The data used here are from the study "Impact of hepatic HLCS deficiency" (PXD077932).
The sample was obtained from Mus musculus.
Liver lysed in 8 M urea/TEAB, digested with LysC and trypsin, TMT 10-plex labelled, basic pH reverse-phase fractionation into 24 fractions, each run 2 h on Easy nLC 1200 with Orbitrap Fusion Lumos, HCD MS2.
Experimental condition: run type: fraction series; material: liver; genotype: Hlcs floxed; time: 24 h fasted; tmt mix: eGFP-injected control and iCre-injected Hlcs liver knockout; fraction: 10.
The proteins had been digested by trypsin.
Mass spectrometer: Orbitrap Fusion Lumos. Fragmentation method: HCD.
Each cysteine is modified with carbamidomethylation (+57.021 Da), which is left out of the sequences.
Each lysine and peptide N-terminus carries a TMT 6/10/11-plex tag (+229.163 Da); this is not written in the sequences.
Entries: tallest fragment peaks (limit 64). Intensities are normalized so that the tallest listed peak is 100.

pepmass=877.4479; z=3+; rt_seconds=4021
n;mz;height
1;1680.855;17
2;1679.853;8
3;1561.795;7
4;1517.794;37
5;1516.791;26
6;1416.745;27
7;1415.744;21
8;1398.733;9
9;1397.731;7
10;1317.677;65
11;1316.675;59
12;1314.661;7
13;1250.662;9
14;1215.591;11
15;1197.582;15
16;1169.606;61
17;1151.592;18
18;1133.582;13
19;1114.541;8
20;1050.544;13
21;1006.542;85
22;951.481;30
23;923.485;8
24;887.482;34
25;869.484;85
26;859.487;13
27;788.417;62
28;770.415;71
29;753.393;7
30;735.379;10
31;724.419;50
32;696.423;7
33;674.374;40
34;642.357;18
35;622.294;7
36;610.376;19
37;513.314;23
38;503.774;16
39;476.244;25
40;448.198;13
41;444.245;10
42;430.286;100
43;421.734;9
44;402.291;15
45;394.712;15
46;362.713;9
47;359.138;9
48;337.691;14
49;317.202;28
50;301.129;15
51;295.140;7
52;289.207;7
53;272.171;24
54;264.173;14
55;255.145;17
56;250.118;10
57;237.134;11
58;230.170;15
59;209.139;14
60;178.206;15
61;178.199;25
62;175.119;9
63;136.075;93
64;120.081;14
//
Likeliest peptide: SLPM(ox)NYYTVFYHVQEQLPR
Match probability: 0.99
Monoisotopic mass: 2629.3202 Da
Intensity explained: 87%
Bond coverage: 16 of 18
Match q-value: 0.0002
Protein match: 2-hydroxyacyl-CoA lyase 1 (Hacl1, Q9QXE0)
Protein positions: 375-393
Observed mass: 2629.322 Da
Labelled peaks: imm. F = 120.081 | imm. Y = 136.075 | y1 = 175.119 | internal HV-CO = 209.139 | whole tag = 230.170 | internal HV = 237.134 | y2-NH3 = 255.145 | y2 = 272.171 | a1 = 289.207 | internal YH = 301.129 | b1 = 317.202 | internal PM(ox)N = 359.138 | a2 = 402.291 | b2 = 430.286 | internal FYH = 448.198 | y8²⁺ = 503.774 | y4 = 513.314 | b4-CH4SO = 610.376 | y5 = 642.357 | b4 = 674.374 | b5-CH4SO = 724.419 | y6-NH3 = 753.393 | y6 = 770.415 | b5 = 788.417 | y7 = 869.484 | b6-CH4SO = 887.482 | a6 = 923.485 | b6 = 951.481 | y8 = 1006.542 | b7-CH4SO = 1050.544 | b7 = 1114.541 | y9-H2O = 1151.592 | y9 = 1169.606 | b8-H2O = 1197.582 | b8 = 1215.591 | b9-CH4SO = 1250.662 | b9 = 1314.661 | y10 = 1316.675 | y10 iso1 = 1317.677 | y11-H2O = 1397.731 | y11-H2O iso1 = 1398.733 | y11 = 1415.744 | y11 iso1 = 1416.745 | y12 = 1516.791 | y12 iso1 = 1517.794 | y13 = 1679.853 | y13 iso1 = 1680.855